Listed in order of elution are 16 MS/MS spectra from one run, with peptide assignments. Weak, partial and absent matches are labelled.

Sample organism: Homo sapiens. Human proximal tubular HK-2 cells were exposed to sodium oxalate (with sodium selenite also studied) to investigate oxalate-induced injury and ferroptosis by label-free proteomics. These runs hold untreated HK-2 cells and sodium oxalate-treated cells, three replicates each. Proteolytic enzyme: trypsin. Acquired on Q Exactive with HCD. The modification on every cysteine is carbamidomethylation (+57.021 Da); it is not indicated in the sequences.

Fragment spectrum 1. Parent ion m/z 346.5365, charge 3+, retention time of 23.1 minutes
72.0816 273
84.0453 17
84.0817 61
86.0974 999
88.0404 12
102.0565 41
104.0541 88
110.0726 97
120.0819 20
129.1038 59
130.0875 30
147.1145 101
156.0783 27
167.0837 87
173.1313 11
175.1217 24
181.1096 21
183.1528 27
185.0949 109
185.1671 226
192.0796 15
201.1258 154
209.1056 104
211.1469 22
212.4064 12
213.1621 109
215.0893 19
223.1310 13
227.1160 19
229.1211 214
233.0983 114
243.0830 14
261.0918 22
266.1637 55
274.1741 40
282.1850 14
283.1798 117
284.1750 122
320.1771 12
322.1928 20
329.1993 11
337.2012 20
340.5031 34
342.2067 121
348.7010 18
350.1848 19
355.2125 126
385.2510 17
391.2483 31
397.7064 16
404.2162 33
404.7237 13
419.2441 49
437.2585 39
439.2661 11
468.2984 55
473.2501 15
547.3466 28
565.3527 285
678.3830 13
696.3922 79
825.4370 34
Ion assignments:
147.1145 → y1
284.1750 → y2
355.2125 → y3
468.2984 → y4
565.3527 → y5
283.1798 → y5²⁺
696.3922 → y6
348.7010 → y6²⁺
825.4370 → y7
213.1621 → b2
342.2067 → b3
473.2501 → b4
129.1038 → y1-H2O
130.0875 → y1-NH3
266.1637 → y2-H2O
337.2012 → y3-H2O
404.2162 → y7-H2O²⁺
185.1671 → a2
181.1096 → int. AH-CO
183.1528 → int. PL-CO
201.1258 → int. VE-CO
209.1056 → int. AH
211.1469 → int. PL
229.1211 → int. VE
233.0983 → int. EM-CO
243.0830 → int. EM-H2O
261.0918 → int. EM
282.1850 → int. PLA
322.1928 → int. LAH
419.2441 → int. PLAH
72.0816 → imm V
84.0453 → imm E-H2O
84.0817 → imm K-NH3
86.0974 → imm L/I
102.0565 → imm E
104.0541 → imm M
110.0726 → imm H
Peptide call: IVEMPLAHK (99%)
Share of listed intensity explained: 86%
From protein: Serpin H1 (SERPINH1, P50454)
Organism: Homo sapiens
Observed mass: 1036.588 Da

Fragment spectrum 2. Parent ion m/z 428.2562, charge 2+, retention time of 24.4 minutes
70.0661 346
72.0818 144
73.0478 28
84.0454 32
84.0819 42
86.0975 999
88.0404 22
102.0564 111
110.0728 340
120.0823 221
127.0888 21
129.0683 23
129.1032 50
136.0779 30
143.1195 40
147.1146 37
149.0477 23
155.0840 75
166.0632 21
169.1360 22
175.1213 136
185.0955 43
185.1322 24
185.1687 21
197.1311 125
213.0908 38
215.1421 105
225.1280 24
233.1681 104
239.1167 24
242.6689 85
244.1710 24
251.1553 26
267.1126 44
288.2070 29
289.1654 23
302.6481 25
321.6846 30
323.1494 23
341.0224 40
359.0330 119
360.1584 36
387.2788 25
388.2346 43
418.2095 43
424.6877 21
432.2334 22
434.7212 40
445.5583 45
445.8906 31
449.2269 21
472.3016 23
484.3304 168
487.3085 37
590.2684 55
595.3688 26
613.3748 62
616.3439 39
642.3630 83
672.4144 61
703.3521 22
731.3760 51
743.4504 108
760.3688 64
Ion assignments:
175.1213 → y1
288.2070 → y2
387.2788 → y3
484.3304 → y4
242.6689 → y4²⁺
613.3748 → y5
595.3688 → y5-H2O
225.1280 → b2-H2O
102.0564 → a1
215.1421 → a2
169.1360 → int. PV-CO
197.1311 → int. PV
70.0661 → imm P
72.0818 → imm V
84.0454 → imm E-H2O
86.0975 → imm L/I
Peptide call: ELEPVLR (85%)
Share of listed intensity explained: 50%
From protein: Receptor-interacting serine/threonine-protein kinase 2 (RIPK2, O43353)
Organism: Homo sapiens
Observed mass: 854.498 Da

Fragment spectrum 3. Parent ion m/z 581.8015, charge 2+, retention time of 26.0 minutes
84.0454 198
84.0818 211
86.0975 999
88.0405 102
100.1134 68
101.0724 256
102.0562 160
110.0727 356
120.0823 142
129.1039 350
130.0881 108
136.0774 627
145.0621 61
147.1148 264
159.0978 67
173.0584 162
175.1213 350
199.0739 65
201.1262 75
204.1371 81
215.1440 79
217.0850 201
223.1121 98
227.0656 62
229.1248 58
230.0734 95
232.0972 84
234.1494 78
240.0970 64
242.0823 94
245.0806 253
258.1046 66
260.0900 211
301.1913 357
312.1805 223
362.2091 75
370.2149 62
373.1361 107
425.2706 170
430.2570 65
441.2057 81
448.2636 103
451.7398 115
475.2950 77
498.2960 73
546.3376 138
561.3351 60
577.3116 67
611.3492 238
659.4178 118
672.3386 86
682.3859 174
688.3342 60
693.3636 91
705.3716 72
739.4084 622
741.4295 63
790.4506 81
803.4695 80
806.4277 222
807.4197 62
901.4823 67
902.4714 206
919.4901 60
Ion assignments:
147.1148 → y1
234.1494 → y2
362.2091 → y3
475.2950 → y4
546.3376 → y5
659.4178 → y6
245.0806 → b2
129.1039 → y1-H2O
130.0881 → y1-NH3
88.0405 → a1
217.0850 → a2
84.0454 → imm E-H2O
84.0818 → imm K-NH3
86.0975 → imm L/I
101.0724 → imm Q
102.0562 → imm E
Peptide call: DEQMLAIQSK (98%)
Share of listed intensity explained: 35%
Observed mass: 1161.588 Da

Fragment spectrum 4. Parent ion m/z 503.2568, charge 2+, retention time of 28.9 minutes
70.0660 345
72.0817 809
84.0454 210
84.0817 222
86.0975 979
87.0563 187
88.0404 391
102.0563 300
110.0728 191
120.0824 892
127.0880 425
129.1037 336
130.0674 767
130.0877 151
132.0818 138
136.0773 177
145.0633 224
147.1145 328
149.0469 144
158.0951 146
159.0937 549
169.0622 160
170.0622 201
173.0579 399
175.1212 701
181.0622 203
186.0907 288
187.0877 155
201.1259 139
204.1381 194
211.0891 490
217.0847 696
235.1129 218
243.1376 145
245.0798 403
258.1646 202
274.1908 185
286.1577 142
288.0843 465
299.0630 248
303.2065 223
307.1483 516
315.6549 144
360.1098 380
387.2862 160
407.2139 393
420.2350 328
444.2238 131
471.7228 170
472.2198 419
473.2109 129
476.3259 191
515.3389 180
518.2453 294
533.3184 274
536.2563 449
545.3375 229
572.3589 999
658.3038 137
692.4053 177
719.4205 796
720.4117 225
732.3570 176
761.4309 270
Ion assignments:
147.1145 → y1
420.2350 → y3
533.3184 → y4
761.4309 → y6
245.0798 → b2
360.1098 → b3
129.1037 → y1-H2O
130.0877 → y1-NH3
88.0404 → a1
217.0847 → a2
84.0454 → imm E-H2O
84.0817 → imm K-NH3
86.0975 → imm L/I
102.0563 → imm E
Peptide call: DEDILCLK (65%)
Observed mass: 1004.499 Da

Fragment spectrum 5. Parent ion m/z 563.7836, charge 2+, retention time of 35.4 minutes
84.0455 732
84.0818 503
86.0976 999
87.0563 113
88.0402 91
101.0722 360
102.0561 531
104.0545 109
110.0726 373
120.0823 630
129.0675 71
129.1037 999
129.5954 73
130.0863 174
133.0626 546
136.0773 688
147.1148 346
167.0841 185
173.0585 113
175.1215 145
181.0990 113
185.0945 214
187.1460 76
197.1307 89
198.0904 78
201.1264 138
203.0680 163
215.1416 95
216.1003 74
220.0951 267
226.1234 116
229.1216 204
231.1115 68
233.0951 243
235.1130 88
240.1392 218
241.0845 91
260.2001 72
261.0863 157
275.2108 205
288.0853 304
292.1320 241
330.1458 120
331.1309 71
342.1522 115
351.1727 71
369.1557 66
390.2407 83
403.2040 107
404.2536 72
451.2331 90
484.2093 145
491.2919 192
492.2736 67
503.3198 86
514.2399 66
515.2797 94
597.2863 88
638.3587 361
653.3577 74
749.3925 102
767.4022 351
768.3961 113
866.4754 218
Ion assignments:
147.1148 → y1
260.2001 → y2
404.2536 → y4
491.2919 → y5
638.3587 → y6
767.4022 → y7
866.4754 → y8
129.1037 → y1-H2O
130.0863 → y1-NH3
749.3925 → y7-H2O
342.1522 → b3-H2O
102.0561 → a1
233.0951 → a2
84.0455 → imm E-H2O
84.0818 → imm K-NH3
86.0976 → imm L/I
104.0545 → imm M
120.0823 → imm F
Peptide call: EMVEFSSGLK (99%)
Share of listed intensity explained: 49%
From protein: ATP synthase F(1) complex subunit alpha, mitochondrial (ATP5F1A, P25705)
Organism: Homo sapiens
Observed mass: 1125.553 Da

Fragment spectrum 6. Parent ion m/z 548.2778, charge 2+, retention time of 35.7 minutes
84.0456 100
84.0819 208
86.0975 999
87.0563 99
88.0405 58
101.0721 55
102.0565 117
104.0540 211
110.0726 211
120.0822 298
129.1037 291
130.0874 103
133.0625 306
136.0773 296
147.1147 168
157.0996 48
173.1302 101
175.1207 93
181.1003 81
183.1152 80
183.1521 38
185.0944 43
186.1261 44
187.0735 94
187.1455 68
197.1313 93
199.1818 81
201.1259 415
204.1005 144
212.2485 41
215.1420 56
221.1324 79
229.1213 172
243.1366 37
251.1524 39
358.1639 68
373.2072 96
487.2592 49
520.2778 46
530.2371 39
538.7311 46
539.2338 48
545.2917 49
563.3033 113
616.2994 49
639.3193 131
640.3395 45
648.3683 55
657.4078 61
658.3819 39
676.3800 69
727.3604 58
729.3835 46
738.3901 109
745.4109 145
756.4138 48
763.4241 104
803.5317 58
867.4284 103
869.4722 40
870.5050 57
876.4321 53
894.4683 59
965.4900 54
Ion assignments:
175.1207 → y1
639.3193 → y5
738.3901 → y6
867.4284 → y7
229.1213 → b2
358.1639 → b3
88.0405 → a1
201.1259 → a2
84.0456 → imm E-H2O
86.0975 → imm L/I
102.0565 → imm E
120.0822 → imm F
Peptide call: DLEVSTFER (50%)
Observed mass: 1094.541 Da

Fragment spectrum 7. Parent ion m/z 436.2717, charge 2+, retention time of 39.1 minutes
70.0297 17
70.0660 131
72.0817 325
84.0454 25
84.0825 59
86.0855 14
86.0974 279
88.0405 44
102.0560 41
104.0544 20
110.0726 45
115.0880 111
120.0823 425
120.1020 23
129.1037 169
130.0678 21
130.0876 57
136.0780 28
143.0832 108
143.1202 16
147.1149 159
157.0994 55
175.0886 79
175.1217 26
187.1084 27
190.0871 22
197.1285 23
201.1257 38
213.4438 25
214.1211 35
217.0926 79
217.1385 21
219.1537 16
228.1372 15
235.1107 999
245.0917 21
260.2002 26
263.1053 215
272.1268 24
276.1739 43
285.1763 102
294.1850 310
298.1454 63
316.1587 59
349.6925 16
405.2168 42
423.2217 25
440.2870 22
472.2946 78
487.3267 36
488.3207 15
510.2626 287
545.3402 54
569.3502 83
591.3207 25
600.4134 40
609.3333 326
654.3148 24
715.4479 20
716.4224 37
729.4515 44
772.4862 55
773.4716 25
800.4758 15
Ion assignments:
147.1149 → y1
260.2002 → y2
487.3267 → y5
600.4134 → y6
729.4515 → y7
143.0832 → b2
272.1268 → b3
129.1037 → y1-H2O
130.0876 → y1-NH3
115.0880 → a2
84.0454 → imm E-H2O
84.0825 → imm K-NH3
86.0974 → imm L/I
102.0560 → imm E
Peptide call: AAELGGLLK (90%)
Share of listed intensity explained: 21%
From protein: 26S proteasome non-ATPase regulatory subunit 11 (PSMD11, O00231)
Organism: Homo sapiens
Observed mass: 870.529 Da

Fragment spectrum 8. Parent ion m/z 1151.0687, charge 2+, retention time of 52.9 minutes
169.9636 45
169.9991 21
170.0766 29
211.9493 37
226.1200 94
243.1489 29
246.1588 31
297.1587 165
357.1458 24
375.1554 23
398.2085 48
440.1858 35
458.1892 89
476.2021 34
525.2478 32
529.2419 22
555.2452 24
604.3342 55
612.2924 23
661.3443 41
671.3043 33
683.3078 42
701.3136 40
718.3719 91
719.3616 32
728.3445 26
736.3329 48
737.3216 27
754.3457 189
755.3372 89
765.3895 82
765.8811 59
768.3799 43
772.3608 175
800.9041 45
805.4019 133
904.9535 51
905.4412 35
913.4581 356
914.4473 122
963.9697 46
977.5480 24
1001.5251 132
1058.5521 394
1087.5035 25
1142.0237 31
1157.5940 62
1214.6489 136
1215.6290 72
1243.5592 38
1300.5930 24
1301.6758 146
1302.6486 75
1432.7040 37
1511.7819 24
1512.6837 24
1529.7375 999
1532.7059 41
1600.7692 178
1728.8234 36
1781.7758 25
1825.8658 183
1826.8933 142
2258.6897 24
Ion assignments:
246.1588 → y2
604.3342 → y6
661.3443 → y7
718.3719 → y8
805.4019 → y9
1001.5251 → y11
1058.5521 → y12
1157.5940 → y13
1214.6489 → y14
1301.6758 → y15
1432.7040 → y16
1529.7375 → y17
765.3895 → y17²⁺
1600.7692 → y18
800.9041 → y18²⁺
1728.8234 → y19
1825.8658 → y20
913.4581 → y20²⁺
963.9697 → y21²⁺
375.1554 → b4
476.2021 → b5
701.3136 → b7
772.3608 → b8
1243.5592 → b13
1300.5930 → b14
1511.7819 → y17-H2O
904.9535 → y20-NH3²⁺
357.1458 → b4-H2O
458.1892 → b5-H2O
555.2452 → b6-H2O
683.3078 → b7-H2O
754.3457 → b8-H2O
755.3372 → b8-NH3
1142.0237 → prec-H2O²⁺
226.1200 → int. PQ
297.1587 → int. PQA
398.2085 → int. TPQA
Peptide call: TGSETPQAPMSGVGPVSGGPGGFGR(me) (85%)
Share of listed intensity explained: 79%
From protein: Paraspeckle component 1 (PSPC1, Q8WXF1)
Organism: Homo sapiens
Observed mass: 2300.123 Da

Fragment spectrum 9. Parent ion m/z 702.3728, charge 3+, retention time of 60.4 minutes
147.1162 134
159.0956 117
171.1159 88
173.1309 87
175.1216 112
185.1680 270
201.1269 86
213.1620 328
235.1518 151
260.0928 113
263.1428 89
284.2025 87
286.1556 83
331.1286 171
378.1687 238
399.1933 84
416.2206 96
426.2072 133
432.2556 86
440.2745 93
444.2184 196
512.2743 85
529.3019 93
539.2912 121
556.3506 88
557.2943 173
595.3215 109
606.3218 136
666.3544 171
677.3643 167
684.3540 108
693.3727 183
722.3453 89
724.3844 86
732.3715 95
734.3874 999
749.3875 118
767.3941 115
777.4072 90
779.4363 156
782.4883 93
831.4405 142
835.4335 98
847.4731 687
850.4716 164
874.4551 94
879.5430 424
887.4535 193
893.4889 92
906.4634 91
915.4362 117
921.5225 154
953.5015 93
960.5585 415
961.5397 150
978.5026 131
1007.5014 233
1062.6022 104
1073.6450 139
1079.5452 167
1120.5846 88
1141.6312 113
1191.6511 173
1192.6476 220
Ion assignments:
175.1216 → y1
734.3874 → y6
847.4731 → y7
1007.5014 → y8
1120.5846 → y9
Peptide call: VQLKQEDGSLCLVQ(deam)FPSR (60%)
Observed mass: 2104.097 Da

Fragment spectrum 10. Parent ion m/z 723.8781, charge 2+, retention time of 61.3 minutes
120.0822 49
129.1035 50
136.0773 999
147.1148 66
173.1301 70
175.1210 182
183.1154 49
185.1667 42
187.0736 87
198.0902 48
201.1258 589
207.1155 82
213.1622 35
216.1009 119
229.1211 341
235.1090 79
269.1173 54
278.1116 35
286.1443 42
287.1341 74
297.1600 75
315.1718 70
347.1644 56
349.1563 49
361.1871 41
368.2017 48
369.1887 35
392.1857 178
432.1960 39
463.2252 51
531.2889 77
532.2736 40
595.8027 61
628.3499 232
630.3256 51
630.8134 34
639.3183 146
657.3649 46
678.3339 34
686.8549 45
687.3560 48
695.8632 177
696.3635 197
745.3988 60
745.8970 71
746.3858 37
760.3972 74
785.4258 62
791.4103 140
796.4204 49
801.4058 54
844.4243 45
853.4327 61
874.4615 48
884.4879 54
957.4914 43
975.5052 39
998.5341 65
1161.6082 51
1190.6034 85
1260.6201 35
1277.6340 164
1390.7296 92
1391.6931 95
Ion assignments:
147.1148 → y1
657.3649 → y5
785.4258 → y6
884.4879 → y7
998.5341 → y8
1161.6082 → y9
187.0736 → b2
286.1443 → b3
129.1035 → y1-H2O
120.0822 → imm F
136.0773 → imm Y
Peptide call: EGVYNVQYSFIK (90%)
Share of listed intensity explained: 25%
From protein: Palmitoyl-protein thioesterase ABHD10, mitochondrial (ABHD10, Q9NUJ1)
Organism: Homo sapiens
Observed mass: 1445.742 Da

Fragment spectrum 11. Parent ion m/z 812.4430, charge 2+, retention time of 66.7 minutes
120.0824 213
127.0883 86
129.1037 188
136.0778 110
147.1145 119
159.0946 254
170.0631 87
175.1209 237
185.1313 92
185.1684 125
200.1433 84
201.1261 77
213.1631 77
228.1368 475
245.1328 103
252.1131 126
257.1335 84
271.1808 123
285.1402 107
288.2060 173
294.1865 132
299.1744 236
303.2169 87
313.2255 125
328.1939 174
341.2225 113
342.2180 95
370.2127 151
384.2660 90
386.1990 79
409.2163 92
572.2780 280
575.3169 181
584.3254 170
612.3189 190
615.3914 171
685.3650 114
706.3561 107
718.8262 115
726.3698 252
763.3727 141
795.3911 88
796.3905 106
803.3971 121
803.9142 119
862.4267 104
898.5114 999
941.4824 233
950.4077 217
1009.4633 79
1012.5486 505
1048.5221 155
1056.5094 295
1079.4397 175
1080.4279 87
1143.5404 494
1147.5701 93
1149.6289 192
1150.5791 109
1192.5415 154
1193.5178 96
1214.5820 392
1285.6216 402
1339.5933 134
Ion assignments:
175.1209 → y1
288.2060 → y2
615.3914 → y5
898.5114 → y8
1012.5486 → y9
1149.6289 → y10
575.3169 → y10²⁺
706.3561 → y12²⁺
213.1631 → b2
328.1939 → b3
612.3189 → b5
726.3698 → b6
1009.4633 → b9
271.1808 → y2-NH3
185.1684 → a2
584.3254 → a5
803.9142 → prec-NH3²⁺
120.0824 → imm F
Peptide call: VIDFHNPADVVEIR (80%)
Observed mass: 1622.871 Da

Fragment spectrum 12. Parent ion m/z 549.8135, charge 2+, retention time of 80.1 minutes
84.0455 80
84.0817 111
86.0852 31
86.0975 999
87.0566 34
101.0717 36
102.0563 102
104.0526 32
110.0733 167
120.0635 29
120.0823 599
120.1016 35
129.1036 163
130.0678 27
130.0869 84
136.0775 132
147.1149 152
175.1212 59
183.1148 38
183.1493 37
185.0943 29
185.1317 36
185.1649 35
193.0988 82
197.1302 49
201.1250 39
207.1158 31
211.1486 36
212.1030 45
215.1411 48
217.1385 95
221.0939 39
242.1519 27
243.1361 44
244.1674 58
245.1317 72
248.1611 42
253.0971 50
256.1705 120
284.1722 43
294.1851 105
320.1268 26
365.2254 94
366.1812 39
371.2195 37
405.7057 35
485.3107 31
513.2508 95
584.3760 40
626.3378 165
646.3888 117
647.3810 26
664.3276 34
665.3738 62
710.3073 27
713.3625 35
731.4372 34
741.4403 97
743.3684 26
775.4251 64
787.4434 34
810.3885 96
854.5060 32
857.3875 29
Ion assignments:
147.1149 → y1
244.1674 → y2
485.3107 → y4
584.3760 → y5
731.4372 → y6
221.0939 → b2
129.1036 → y1-H2O
130.0869 → y1-NH3
193.0988 → a2
242.1519 → int. LQ
84.0455 → imm Q-NH3
84.0817 → imm K-NH3
86.0975 → imm L/I
101.0717 → imm Q
120.0823 → imm F
136.0775 → imm Y
Peptide call: GYFFVLQPK (60%)
Observed mass: 1097.612 Da

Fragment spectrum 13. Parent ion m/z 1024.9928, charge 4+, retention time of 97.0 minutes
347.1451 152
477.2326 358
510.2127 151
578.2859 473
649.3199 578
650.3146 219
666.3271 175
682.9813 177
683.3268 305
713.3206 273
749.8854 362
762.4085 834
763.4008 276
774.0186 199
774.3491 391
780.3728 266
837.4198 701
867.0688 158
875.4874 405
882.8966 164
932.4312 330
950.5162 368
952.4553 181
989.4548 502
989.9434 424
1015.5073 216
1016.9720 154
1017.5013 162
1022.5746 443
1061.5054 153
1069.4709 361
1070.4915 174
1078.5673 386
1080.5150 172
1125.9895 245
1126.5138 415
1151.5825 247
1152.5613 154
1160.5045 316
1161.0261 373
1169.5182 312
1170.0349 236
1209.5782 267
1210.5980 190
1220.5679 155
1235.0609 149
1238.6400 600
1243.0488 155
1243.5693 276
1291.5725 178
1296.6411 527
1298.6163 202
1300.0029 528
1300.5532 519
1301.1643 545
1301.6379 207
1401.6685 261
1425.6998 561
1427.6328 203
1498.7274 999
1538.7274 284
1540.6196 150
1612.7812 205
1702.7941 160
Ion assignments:
477.2326 → y5
578.2859 → y6
649.3199 → y7
762.4085 → y8
875.4874 → y9
1151.5825 → y11
1238.6400 → y12
1401.6685 → y13
1498.7274 → y14
749.8854 → y14²⁺
1612.7812 → y15
882.8966 → b17²⁺
932.4312 → b18²⁺
989.4548 → b19²⁺
1069.4709 → b20²⁺
713.3206 → b20³⁺
1125.9895 → b21²⁺
1169.5182 → b22²⁺
1243.0488 → b23²⁺
867.0688 → b24³⁺
774.3491 → b15-NH3²⁺
1160.5045 → b22-H2O²⁺
1161.0261 → b22-NH3²⁺
1291.5725 → b24-NH3²⁺
Peptide call: SNN(deam)TSKPSHSVDAHTAEVNCLSFNPYSEFILATGSADK (40%); else SN(deam)NTSKPSHSVDAHTAEVNCLSFNPYSEFILATGSADK (40%)
The peaks do not settle the modification site.
Observed mass: 4095.942 Da

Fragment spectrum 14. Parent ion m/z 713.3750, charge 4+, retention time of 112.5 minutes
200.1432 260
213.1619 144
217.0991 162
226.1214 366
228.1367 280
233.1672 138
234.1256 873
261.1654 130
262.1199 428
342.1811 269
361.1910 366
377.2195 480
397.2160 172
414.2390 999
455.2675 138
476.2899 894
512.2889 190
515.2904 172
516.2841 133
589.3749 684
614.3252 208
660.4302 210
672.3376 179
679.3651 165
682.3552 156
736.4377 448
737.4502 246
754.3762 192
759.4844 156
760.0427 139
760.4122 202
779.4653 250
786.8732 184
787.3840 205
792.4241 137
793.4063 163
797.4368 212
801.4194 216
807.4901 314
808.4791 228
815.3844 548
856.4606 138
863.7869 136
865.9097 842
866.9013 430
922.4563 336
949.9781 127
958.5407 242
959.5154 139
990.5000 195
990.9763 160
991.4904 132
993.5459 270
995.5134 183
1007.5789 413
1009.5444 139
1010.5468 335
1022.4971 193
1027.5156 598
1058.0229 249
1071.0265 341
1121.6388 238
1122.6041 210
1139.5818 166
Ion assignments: no ion series assigned
Peptide call: none found
Observed mass: 2849.471 Da

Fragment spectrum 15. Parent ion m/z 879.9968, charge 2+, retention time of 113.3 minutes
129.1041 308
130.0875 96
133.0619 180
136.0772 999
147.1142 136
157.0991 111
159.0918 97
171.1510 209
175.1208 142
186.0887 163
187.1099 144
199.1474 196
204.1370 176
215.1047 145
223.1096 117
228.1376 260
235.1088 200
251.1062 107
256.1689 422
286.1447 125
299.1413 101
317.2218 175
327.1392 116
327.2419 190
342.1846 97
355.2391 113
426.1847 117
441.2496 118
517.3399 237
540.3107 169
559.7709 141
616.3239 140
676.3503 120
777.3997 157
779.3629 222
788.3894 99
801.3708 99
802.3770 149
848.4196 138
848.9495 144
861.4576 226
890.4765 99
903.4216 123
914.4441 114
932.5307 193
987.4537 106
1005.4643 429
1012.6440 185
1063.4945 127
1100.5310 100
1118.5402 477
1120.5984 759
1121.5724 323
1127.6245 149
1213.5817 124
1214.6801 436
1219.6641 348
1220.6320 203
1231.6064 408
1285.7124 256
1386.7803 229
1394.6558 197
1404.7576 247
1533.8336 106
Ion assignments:
147.1142 → y1
204.1370 → y2
317.2218 → y3
517.3399 → y5
932.5307 → y9
1120.5984 → y11
1219.6641 → y12
1404.7576 → y14
199.1474 → b2
256.1689 → b3
355.2391 → b4
129.1041 → y1-H2O
130.0875 → y1-NH3
187.1099 → y2-NH3
171.1510 → a2
327.2419 → a4
Peptide call: VVGVGQVGMACAISILGK (99%)
Share of listed intensity explained: 30%
From protein: L-lactate dehydrogenase B chain (LDHB, P07195)
Organism: Homo sapiens
Observed mass: 1757.979 Da

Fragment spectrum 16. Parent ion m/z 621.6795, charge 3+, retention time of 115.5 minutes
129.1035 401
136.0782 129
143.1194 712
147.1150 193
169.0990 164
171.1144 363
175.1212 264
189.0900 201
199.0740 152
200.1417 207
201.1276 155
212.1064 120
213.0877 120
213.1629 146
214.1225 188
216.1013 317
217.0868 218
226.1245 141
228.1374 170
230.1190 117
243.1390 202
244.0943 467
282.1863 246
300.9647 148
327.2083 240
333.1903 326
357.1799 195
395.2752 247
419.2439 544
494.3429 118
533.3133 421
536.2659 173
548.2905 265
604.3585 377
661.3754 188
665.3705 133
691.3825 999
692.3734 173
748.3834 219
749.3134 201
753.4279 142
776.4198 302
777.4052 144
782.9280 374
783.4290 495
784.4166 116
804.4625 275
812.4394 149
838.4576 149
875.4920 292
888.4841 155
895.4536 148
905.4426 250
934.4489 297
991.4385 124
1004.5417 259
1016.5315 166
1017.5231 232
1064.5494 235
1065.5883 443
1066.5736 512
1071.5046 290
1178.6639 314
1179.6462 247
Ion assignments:
147.1150 → y1
548.2905 → y4
748.3834 → y6
934.4489 → y7
1071.5046 → y8
536.2659 → y8²⁺
782.9280 → y13²⁺
171.1144 → b2
129.1035 → y1-H2O
838.4576 → y14-NH3²⁺
143.1194 → a2
783.4290 → y13²⁺+i
Peptide call: GLQPALLVHWAECLQK (85%)
Share of listed intensity explained: 24%
From protein: E3 SUMO-protein ligase RanBP2 (RANBP2, P49792)
Organism: Homo sapiens
Observed mass: 1862.017 Da